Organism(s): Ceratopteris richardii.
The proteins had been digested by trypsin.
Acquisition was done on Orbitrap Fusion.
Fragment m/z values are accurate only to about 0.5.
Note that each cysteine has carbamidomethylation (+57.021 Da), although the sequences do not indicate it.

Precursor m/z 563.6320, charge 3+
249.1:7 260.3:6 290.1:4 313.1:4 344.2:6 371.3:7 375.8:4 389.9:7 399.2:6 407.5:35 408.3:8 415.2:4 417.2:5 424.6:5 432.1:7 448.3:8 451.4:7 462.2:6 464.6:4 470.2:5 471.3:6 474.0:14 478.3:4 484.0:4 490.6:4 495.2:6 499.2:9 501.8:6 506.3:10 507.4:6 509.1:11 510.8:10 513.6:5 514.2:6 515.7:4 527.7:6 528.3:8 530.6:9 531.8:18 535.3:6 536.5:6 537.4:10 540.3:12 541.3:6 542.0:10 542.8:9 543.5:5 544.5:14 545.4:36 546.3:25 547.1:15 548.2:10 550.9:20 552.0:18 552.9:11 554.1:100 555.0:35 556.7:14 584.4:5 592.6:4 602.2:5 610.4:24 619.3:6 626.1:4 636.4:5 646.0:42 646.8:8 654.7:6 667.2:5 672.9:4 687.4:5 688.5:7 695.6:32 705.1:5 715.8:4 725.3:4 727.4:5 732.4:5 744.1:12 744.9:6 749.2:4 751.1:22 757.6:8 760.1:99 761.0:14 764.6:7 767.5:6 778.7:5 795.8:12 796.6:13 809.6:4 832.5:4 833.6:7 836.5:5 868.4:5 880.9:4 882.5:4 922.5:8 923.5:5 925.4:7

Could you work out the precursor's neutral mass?
Evaluating 3 × (m/z − 1.00728) gives 1687.874 Da.

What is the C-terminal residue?
It is arginine (R).

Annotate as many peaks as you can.
* 760.1 = y14^2+
* 646.0 = y12^2+
* 407.5 = y11^3+
* 695.6 = y13^2+
* 610.4 = y11^2+
* 751.1 = y14-18^2+
* 795.8 = y15^2+
* 399.2 = b4
* 687.4 = y6
* 470.2 = b5

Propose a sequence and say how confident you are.
VAEVATESSKPSLSQR
Probability correct: 99%
Could also be: nothing close

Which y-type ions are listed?
y6, y11, y12, y13, y14 and y15.

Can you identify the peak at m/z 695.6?
The ion observed at m/z 695.6 is y13^2+. It represents the last 13 residues (VATESSKPSLSQR), charge 2+.

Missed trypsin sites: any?
It has none.